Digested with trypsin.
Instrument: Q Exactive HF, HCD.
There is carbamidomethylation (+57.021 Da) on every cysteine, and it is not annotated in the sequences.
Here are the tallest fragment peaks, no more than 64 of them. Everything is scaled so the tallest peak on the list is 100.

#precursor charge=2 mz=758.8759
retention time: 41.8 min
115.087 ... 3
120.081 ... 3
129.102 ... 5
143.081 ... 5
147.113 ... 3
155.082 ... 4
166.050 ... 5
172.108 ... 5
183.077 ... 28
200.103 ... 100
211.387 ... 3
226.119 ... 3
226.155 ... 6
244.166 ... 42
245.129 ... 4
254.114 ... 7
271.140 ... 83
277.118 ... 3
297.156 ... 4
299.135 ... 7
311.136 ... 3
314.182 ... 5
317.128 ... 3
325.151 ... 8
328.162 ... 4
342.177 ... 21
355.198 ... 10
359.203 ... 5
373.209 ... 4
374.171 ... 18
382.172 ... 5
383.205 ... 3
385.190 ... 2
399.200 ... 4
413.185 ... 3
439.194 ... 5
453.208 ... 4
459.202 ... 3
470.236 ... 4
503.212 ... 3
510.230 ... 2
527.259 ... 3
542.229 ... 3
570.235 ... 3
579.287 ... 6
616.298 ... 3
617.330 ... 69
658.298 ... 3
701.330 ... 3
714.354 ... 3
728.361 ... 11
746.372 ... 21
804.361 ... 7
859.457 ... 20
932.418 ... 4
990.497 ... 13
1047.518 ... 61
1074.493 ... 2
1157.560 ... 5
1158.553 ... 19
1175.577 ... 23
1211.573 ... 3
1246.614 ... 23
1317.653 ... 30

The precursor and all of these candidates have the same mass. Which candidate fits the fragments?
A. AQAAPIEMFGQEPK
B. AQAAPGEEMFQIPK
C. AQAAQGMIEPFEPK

(C)

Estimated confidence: confident, 99%
Annotation: 147.113 y_1, 244.166 y_2, 373.209 y_3, 617.330 y_5, 746.372 y_6, 859.457 y_7, 990.497 y_8, 1047.518 y_9, 1175.577 y_10, 1246.614 y_11, 1317.653 y_12, 200.103 b_2, 271.140 b_3, 342.177 b_4, 470.236 b_5, 527.259 b_6, 658.298 b_7, 129.102 y_1-H2O, 226.155 y_2-H2O, 355.198 y_3-H2O, 728.361 y_6-H2O, 1157.560 y_10-H2O, 1158.553 y_10-NH3, 579.287 y_10-H2O 2+, 714.354 y_13-H2O 2+, 183.077 b_2-NH3, 254.114 b_3-NH3, 325.151 b_4-NH3, 453.208 b_5-NH3, 510.230 b_6-NH3, 172.108 a_2, 314.182 a_4, 115.087 AA-CO internal, 143.081 AA internal, 245.129 PF internal, 277.118 FE internal, 317.128 QGM internal, 328.162 AAQG internal, 374.171 EPF internal, 399.200 QAAQ internal, 503.212 EPFE internal, 120.081 immonium F